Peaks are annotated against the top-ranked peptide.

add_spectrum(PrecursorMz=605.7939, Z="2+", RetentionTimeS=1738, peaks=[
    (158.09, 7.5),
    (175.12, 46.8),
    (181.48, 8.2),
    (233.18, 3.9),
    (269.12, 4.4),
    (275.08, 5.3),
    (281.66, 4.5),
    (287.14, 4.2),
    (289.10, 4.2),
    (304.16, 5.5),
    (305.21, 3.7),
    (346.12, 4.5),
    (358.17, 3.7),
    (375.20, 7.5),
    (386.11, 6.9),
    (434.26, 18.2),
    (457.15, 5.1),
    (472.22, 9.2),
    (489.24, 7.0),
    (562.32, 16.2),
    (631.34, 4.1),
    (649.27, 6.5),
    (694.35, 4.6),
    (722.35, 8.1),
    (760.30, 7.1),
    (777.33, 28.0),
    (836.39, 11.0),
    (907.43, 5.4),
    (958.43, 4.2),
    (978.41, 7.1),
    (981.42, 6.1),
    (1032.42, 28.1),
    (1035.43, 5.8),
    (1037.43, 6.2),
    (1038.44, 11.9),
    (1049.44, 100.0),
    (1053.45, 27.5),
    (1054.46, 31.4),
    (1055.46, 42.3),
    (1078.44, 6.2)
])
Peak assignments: 158.09 -> y1-NH3; 175.12 -> y1; 287.14 -> y2-NH3; 304.16 -> y2; 305.21 -> tag ion; 346.12 -> internal C[Carbamidomethyl]NA; 358.17 -> y3-NH3; 375.20 -> y3; 434.26 -> b1; 472.22 -> y4-NH3; 489.24 -> y4; 562.32 -> b2; 649.27 -> y5; 694.35 -> a3; 722.35 -> b3; 760.30 -> y6-NH3; 777.33 -> y6; 836.39 -> b4; 907.43 -> b5
Best candidate: [TMTpro]-EQC[Carbamidomethyl]NAER (prob. 99%)
Mods: a TMTpro tag on the N-terminus and carbamidomethylation on C3; Calculated mass: 1209.5733 Da; Precursor mass error: -0.0 ppm; Bond coverage: 6 of 6

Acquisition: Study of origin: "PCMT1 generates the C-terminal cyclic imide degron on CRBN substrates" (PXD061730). Species listed for the study: Homo sapiens and Mus musculus. The sample: run type: fraction series; material: hippocampus; tmt channels: wild type and Crbn knockout mice (4 each); fraction: 14. Proteolysis: trypsin. Instrument: Orbitrap Eclipse (fragmentation by HCD).